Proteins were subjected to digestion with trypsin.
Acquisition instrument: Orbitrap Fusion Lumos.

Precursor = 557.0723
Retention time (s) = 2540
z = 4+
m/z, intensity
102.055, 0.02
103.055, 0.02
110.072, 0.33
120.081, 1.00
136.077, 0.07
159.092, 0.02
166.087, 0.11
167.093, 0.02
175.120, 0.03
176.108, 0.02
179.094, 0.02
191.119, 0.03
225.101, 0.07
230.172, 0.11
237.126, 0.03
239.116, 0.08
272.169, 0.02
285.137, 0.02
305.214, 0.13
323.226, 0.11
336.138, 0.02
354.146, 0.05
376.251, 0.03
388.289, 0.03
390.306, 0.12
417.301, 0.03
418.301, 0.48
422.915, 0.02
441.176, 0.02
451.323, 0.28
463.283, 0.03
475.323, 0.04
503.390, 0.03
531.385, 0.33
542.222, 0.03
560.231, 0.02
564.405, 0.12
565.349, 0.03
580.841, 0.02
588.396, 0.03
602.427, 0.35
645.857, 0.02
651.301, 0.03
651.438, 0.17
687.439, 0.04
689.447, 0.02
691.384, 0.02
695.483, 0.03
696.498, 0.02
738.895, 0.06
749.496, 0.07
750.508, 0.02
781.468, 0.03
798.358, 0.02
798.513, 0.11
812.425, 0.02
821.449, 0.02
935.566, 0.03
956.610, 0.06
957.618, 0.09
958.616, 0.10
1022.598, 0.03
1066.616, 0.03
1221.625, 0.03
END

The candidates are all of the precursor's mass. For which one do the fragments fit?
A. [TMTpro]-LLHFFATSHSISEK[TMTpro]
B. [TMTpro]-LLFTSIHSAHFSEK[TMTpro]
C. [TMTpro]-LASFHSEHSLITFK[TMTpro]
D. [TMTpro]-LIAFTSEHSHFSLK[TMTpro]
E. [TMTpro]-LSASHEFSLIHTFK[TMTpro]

[TMTpro]-LIAFTSEHSHFSLK[TMTpro], choice D.

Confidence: 0.99
What each peak is: {"imm(E)": 102.06, "imm(H)": 110.07, "imm(F)": 120.08, "int. HS": 225.10, "int. HF": 285.14, "intact tag": 305.21, "int. SEH": 354.15, "a1": 390.31, "b1": 418.30, "int. SEHS": 441.18, "y1": 451.32, "a2": 503.39, "b2": 531.39, "y2": 564.41, "b3": 602.43, "b9++": 645.86, "y3": 651.44, "y10++": 738.90, "b4": 749.50, "y4": 798.51, "y11++": 812.43, "y5": 935.57, "y6": 1022.60, "b7": 1066.62}